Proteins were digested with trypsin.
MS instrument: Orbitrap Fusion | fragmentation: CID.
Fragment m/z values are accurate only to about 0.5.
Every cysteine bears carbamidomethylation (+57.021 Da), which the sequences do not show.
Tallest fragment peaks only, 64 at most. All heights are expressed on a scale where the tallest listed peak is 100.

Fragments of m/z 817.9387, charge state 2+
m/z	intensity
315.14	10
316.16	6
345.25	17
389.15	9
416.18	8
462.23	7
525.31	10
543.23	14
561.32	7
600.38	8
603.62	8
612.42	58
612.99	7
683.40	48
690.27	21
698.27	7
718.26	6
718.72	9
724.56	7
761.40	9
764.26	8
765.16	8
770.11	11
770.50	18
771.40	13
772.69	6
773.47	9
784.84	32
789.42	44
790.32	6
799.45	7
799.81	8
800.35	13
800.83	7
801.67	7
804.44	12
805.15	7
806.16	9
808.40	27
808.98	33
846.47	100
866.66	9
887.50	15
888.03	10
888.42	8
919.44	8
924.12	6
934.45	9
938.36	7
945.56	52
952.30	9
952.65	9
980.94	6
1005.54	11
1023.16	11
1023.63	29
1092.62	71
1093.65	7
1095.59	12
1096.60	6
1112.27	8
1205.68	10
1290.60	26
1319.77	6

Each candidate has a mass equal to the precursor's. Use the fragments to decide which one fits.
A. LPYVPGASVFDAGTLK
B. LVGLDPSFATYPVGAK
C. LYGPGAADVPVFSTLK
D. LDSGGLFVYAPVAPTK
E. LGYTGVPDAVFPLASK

D, namely LDSGGLFVYAPVAPTK. b and y ions with a match: 2 for A, 3 for B, 2 for C, 18 for D and 2 for E.

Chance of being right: 99%
Peak identities: 846.47: y8, 1092.62: y10, 612.42: y6, 945.56: y9, 683.40: y7, 789.42: b8, 808.98: precursor-H2O++, 1023.63: b10, 1290.60: b13, 690.27: b7, 345.25: y3, 543.23: b6, 1005.54: b10-H2O, 1205.68: y11, 525.31: b6-H2O, 934.45: b9-H2O, 761.40: y15++ or a8, 416.18: y4, 1093.65: y10 13C, 1319.77: y13, 790.32: b8 13C, 316.16: b3